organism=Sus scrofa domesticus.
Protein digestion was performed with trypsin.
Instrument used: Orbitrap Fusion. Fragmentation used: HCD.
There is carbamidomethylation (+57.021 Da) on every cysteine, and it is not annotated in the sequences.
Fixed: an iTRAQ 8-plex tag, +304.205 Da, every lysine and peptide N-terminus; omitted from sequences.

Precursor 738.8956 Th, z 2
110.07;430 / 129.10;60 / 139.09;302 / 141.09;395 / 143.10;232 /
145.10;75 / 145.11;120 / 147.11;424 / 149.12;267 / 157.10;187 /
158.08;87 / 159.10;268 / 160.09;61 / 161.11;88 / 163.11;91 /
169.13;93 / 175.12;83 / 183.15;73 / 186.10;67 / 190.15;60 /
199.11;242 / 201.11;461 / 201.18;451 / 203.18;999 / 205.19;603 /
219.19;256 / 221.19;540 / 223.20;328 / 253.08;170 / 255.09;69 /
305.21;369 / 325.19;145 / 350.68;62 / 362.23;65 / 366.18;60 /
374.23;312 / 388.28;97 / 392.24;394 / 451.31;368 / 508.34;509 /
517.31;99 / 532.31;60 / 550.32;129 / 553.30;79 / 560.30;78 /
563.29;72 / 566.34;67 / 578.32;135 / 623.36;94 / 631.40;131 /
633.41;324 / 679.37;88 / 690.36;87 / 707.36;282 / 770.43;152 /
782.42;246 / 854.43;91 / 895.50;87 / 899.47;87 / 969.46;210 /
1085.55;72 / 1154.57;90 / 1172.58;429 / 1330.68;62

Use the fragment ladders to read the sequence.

Taking the precursor at m/z 738.8956 with its charge of 2+, we get a neutral mass of 1475.777 Da.

y-ion ladder, read starting at the C-terminus, from H2O plus a proton (19.018):
y1 451.31: +432.29 = K(+304.21)
y2 508.34: +57.03 = G
y3 623.36: +115.02 = D
y4 770.43: +147.07 = F
y5 899.47: +129.04 = E
y6 1085.55: +186.08 = W
Subtracting the last y ion from MH+: 391.23 = S with the terminal +304.21

Take a proton (1.007) as the start and read the b series from the N-terminus:
b1 392.24: +391.23 = S with the terminal +304.21
b2 578.32: +186.08 = W
b3 707.36: +129.04 = E
b4 854.43: +147.07 = F
b5 969.46: +115.03 = D
Last b ion to MH+ minus water: 489.31 = a gap (could be G + K(+304.21), in either order)

It matches SWEFDGK, which is 1475.787 Da by calculation.

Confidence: high, 99%
Labelled peaks: b1 at 392.24, y1 at 451.31, y2 at 508.34, a2 at 550.32, b2 at 578.32, y3 at 623.36, a3 at 679.37, b3 at 707.36, y4 at 770.43, b4 at 854.43, y5 at 899.47, b5 at 969.46, y6 at 1085.55